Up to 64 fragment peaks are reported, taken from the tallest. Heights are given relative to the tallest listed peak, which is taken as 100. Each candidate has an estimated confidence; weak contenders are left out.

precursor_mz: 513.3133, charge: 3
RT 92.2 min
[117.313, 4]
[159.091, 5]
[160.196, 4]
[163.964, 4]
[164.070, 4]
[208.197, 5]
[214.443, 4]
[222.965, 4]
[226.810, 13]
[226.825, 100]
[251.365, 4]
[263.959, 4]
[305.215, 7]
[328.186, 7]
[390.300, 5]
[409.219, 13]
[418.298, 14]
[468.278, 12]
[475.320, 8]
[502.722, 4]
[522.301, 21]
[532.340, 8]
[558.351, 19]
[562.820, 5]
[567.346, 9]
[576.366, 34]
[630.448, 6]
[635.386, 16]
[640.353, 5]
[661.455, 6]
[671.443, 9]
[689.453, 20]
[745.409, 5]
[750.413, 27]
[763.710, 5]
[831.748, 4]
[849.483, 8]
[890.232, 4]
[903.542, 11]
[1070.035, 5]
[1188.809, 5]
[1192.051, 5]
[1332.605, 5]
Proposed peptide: [+304.2071]-IGTIVDLIAYR (confident, 99%)
PTMs: a TMTpro tag on the N-terminus
Chemical formula: C65[13C]7H121N15[15N]2O19
Calculated mass: 1536.9200 Da
Precursor mass error: -1.3 ppm
Explained intensity: 48%
Bonds covered: 8 of 10
Species: Bdellovibrio bacteriovorus
Matched peaks:
[117.313, 4] "?"
[159.091, 5] "?"
[160.196, 4] "?"
[163.964, 4] "?"
[164.070, 4] "?"
[208.197, 5] "?"
[214.443, 4] "?"
[222.965, 4] "?"
[226.810, 13] "?"
[226.825, 100] "?"
[251.365, 4] "?"
[263.959, 4] "?"
[305.215, 7] "cleaved tag"
[328.186, 7] "internal IVD"
[390.300, 5] "a1"
[409.219, 13] "y3"
[418.298, 14] "b1"
[468.278, 12] "?"
[475.320, 8] "b2"
[502.722, 4] "?"
[522.301, 21] "y4"
[532.340, 8] "?"
[558.351, 19] "b3-H2O"
[562.820, 5] "?"
[567.346, 9] "?"
[576.366, 34] "b3"
[630.448, 6] "?"
[635.386, 16] "y5"
[640.353, 5] "?"
[661.455, 6] "a4"
[671.443, 9] "b4-H2O"
[689.453, 20] "b4"
[745.409, 5] "?"
[750.413, 27] "y6"
[763.710, 5] "?"
[831.748, 4] "?"
[849.483, 8] "y7"
[890.232, 4] "?"
[903.542, 11] "b6"
[1070.035, 5] "?"
[1188.809, 5] "?"
[1192.051, 5] "?"
[1332.605, 5] "?"

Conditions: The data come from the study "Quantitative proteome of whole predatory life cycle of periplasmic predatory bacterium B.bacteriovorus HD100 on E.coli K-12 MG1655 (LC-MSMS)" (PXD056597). Species: Bdellovibrio bacteriovorus HD100. The enzyme used for digestion was trypsin. Data were collected on Orbitrap Fusion Lumos.